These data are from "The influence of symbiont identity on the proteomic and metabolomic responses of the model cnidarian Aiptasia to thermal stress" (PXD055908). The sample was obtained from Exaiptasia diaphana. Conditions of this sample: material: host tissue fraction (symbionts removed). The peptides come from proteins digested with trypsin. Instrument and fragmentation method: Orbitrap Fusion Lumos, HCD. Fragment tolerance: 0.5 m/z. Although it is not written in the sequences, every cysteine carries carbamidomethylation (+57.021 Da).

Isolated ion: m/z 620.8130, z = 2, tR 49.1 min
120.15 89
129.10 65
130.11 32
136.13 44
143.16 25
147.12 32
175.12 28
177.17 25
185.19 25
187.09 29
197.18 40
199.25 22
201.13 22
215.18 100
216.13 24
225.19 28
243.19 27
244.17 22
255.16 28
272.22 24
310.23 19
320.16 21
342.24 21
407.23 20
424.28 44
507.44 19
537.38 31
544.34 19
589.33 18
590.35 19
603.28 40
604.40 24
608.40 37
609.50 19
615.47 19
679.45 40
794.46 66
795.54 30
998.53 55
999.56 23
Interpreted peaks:
  215.18 a2
  120.15 imm. F
  794.46 y7
  129.10 y1-H2O
  998.53 y9
  136.13 imm. Y
  424.28 y3
  679.45 y6
  608.40 y5
  147.12 y1
  537.38 y4
  795.54 y7 isotope
  225.19 b2-H2O
  243.19 b2
  272.22 a3
  999.56 y9 isotope
  407.23 y3-NH3
  590.35 y5-H2O
  544.34 b5-H2O
  310.23 y2
  609.50 y5 isotope
Best candidate: ELGFDAAINYK
Posterior probability: 0.99
Error: -1.7 ppm | Matched intensity: 63% | Cleavages seen: 8 of 10 | Precursor neutral mass: 1239.611 Da